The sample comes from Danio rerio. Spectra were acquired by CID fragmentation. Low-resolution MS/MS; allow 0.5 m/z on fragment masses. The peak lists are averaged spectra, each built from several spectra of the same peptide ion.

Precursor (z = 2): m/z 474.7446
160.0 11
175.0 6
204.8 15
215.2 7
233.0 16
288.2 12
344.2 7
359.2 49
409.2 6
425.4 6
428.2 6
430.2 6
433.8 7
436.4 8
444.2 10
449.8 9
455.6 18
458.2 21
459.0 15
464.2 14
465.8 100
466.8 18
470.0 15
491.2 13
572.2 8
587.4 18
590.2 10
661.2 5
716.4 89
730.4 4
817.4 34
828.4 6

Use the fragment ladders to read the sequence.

The precursor, m/z 474.7446 with charge state 2+, has neutral mass 947.475 Da.

y ions in order from the C-terminus, measured from water plus a proton (19.018):
y1 175.0: +156.0 = R
y2 288.2: +113.2 = L/I
y3 359.2: +71.0 = A
y4 458.2: +99.0 = V
y5 587.4: +129.2 = E
y6 716.4: +129.0 = E
y7 817.4: +101.0 = T
The whole peptide (MH+) lies 131.1 above the last y ion, matching M

We read the b series from the N-terminus, starting from a proton (1.007):
b2 233.0: +232.0 = maybe C + E, or M + T; order not shown
b4 491.2: +258.2 = maybe E + E
b5 590.2: +99.0 = V
b6 661.2: +71.0 = A
MH+ minus water minus the last b ion: 269.3 = maybe L/I + R; order not shown

The matched peptide is MTEEVALR, calculated mass 947.475 Da. Caveat: nothing in these steps tells L from I.

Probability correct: 0.99
Ion assignments: y1 175.0 | b2-18 215.2 | b2 233.0 | y2 288.2 | b3-18 344.2 | y3 359.2 | y7^2 409.2 | y4 458.2 | prec-18^2 465.8 | b4 491.2 | b5-18 572.2 | y5 587.4 | b5 590.2 | b6 661.2 | y6 716.4 | y7 817.4